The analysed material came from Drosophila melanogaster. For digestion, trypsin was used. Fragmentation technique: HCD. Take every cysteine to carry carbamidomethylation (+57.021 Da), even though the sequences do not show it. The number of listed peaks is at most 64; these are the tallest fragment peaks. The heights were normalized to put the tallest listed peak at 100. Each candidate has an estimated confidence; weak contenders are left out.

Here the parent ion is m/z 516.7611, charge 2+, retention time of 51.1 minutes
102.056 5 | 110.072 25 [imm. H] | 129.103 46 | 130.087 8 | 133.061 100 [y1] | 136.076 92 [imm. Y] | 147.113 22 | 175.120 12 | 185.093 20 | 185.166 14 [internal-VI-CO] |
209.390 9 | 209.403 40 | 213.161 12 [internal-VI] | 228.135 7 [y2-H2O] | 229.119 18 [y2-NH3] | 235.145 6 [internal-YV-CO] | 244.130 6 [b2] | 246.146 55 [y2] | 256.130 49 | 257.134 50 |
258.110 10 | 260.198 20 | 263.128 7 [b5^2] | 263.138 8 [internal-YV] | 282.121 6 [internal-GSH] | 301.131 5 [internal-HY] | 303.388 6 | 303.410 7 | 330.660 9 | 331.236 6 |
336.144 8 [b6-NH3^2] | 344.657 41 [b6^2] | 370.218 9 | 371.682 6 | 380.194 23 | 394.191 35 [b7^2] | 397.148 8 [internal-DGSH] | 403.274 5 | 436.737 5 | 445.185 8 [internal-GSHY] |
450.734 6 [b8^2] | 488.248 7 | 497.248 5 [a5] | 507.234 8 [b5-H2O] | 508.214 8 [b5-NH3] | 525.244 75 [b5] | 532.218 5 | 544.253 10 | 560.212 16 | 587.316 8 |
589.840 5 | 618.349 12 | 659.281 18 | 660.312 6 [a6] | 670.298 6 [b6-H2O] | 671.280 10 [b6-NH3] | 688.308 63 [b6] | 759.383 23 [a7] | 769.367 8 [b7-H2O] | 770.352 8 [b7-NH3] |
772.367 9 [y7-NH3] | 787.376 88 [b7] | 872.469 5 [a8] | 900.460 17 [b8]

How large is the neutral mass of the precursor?
It is 1031.508 Da, since (m/z − 1.00728) × 2 gives that value.

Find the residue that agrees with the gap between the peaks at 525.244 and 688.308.
Between the peaks lies a gap of 163.064, matching tyrosine (Y), for which the residue mass is 163.063.

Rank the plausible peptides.
KDGSHYVIN
Confidence: confident